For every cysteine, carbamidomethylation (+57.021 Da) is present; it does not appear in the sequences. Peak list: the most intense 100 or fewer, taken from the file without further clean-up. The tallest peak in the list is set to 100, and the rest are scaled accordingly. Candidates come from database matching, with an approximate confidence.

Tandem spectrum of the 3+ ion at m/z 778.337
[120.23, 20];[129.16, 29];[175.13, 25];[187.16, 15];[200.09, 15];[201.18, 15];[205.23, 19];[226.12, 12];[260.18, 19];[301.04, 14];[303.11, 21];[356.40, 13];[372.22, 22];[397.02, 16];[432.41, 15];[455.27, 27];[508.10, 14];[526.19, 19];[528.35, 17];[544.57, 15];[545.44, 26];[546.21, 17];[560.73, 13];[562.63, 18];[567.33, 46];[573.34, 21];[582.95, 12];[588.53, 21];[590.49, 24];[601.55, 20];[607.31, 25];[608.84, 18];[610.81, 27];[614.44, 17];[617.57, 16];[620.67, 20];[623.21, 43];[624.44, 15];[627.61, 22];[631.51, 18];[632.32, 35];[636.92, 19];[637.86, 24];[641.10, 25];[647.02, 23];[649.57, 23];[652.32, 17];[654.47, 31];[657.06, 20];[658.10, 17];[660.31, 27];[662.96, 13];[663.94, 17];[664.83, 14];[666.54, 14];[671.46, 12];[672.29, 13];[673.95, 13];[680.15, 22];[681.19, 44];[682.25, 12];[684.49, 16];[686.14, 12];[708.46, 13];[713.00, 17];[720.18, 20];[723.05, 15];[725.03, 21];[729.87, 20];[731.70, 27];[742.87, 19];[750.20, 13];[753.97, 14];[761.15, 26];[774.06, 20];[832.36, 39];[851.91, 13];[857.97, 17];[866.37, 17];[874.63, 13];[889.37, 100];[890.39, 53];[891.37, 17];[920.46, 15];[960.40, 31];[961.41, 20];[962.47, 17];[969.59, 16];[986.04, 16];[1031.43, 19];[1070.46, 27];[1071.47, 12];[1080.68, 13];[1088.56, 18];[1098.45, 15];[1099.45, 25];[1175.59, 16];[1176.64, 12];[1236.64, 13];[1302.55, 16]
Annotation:
ion	m/z
y1	175.13
y3	303.11
b6	455.27
b7	526.19
b14 2+	623.21
b9	654.47
y6	660.31
b17 2+	723.05
y8	832.36
y9	889.37
y9 M+1	890.39
y10	960.40
y10 M+1	961.41
y11	1031.43
y12	1088.56
b13	1098.45
b15	1302.55
Possible peptides:
* GGDPGAAGAEEGEFGAAGGDDLEAGR	firm
Modified residues: none; Chemical formula: C94H141N29O41; Theoretical neutral mass: 2331.9840 Da; Explained intensity: 25%; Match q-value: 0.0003; Order not fixed by the main ion series: G1-A6, G8-A9, E10-E13, G19-D20, D21-E23, A24-G25

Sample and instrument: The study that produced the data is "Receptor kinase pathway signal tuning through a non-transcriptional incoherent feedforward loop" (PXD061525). The sample was prepared from Arabidopsis thaliana. Sample conditions: treatment: CLE45 peptide; material: seedlings; dose: 20 nM; time: 2 h treatment; extract: anti-GFP immunoprecipitate, MAKR5 gel band 60-100 kDa. Protein cleavage by trypsin. Measured on Orbitrap Fusion. Fragments were measured at unit resolution, so match them within 0.5 m/z.